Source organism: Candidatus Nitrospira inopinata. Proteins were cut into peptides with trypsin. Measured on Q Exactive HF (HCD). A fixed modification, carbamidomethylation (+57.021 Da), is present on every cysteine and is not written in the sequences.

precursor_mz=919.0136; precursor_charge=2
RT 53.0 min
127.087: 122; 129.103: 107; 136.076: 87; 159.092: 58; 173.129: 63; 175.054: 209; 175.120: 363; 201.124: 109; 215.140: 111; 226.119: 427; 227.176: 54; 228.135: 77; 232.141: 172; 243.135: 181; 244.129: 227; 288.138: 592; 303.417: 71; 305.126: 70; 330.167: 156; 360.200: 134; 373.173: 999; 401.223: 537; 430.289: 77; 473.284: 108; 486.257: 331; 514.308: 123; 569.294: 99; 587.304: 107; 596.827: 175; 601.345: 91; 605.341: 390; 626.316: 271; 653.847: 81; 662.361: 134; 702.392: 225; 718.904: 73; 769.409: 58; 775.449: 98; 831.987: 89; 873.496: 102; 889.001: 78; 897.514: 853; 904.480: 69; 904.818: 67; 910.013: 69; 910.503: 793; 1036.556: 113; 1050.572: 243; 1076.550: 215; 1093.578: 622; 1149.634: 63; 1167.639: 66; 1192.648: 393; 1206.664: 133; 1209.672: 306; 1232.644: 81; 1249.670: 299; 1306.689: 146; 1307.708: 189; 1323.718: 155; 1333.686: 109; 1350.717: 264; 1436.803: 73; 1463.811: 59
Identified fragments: 910.503 = p-NH3^2+; 288.138 = b2; 401.223 = b3; 1192.648 = y11-NH3; 605.341 = y11^2+; 175.120 = y1; 1209.672 = y11; 626.316 = int PVNVSE; 175.054 = b1; 596.827 = y11-NH3^2+; 1323.718 = y12; 1306.689 = y12-NH3; 662.361 = y12^2+; 514.308 = b4; 775.449 = y14^2+; 831.987 = y15^2+; 653.847 = y12-NH3^2+; 430.289 = y3; 718.904 = y13^2+; 1436.803 = y13; 910.013 = p-H2O^2+
Putative peptide: [Carbamyl]-MILLNPGPVNVSERVR (confidence 40%)
Observed mass: 1836.013 Da